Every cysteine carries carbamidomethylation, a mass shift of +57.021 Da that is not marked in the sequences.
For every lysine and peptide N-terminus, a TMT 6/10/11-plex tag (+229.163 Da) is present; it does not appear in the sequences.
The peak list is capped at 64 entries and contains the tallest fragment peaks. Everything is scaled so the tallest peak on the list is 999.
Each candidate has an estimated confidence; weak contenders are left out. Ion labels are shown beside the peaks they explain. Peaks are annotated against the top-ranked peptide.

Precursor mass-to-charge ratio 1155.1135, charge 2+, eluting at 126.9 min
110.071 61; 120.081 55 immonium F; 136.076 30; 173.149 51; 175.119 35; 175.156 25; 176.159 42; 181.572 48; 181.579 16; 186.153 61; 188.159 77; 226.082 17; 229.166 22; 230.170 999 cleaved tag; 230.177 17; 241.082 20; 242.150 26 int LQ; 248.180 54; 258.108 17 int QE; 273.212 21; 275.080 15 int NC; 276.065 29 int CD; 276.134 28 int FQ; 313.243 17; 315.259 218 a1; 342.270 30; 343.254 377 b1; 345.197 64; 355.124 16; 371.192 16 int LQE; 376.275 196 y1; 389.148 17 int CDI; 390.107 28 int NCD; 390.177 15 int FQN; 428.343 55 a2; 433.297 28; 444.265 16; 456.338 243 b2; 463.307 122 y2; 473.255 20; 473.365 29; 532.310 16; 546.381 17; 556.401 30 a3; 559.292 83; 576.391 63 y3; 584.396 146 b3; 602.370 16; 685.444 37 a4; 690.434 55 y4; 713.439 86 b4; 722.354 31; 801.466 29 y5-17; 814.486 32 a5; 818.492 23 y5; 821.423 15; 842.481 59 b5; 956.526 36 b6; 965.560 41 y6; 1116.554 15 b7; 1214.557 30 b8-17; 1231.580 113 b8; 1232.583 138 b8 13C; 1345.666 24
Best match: LLQEENCDIFQNLSK
Confidence in the match: very strong
Close rivals: none
PTMs: only the fixed ones; Elemental formula: C95[13C]8H167N23[15N]2O32S; Calculated mass: 2308.2139 Da; Precursor mass error: -0.6 ppm; Share of listed intensity explained: 77%; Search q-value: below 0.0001; Protein: 3',5'-cyclic-AMP phosphodiesterase 4A (Pde4a, O89084); Position in protein: 499-513; Organism: Mus musculus; Neutral mass: 2308.212 Da

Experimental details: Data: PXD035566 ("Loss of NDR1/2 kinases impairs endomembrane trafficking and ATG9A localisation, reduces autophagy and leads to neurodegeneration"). This one is from Mus musculus. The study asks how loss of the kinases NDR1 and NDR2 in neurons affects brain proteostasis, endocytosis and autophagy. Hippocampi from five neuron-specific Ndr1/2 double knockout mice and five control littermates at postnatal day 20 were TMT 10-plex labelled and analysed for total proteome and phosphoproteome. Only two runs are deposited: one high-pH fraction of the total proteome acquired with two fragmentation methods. Sample details: strain: C57BL/6J background; material: hippocampus; time: postnatal day 20; extract: total proteome (phospho-enrichment flow-through), high-pH reversed-phase fraction; tmt mix: 5 control and 5 Ndr1/2 double knockout hippocampi; fraction: high-pH fraction 4. The proteins were cleaved with trypsin. Instrument and fragmentation method: Orbitrap Eclipse, HCD.